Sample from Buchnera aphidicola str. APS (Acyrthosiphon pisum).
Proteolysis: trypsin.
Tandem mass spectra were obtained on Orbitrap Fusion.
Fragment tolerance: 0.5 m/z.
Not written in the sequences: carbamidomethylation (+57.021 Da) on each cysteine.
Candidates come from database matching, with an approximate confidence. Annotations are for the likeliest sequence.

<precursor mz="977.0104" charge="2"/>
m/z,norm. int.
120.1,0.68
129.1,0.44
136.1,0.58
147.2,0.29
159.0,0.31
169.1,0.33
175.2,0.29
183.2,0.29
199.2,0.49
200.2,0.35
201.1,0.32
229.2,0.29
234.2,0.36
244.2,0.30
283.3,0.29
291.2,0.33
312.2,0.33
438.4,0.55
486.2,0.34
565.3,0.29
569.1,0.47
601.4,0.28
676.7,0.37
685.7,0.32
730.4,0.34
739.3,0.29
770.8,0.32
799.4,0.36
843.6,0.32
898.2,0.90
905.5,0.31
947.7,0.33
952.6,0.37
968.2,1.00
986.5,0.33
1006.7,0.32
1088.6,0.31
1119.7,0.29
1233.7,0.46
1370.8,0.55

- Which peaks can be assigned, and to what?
  147.2 (y1), 234.2 (y2), 291.2 (y3), 438.4 (y4), 601.4 (y5), 730.4 (y6), 843.6 (y7), 1006.7 (y8), 1119.7 (y9), 1233.7 (y10), 1370.8 (y11), 898.2 (y15++), 159.0 (b2), 947.7 (b9), 565.3 (b6-H2O), 968.2 (prec-H2O++), 120.1 (Imm-F), 136.1 (Imm-Y)

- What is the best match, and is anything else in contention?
  ASPTLLHNIYIEYFGSK
Certainty: near certain

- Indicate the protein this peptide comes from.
  Ribosome-recycling factor (frr, P57328), residues 32 to 48.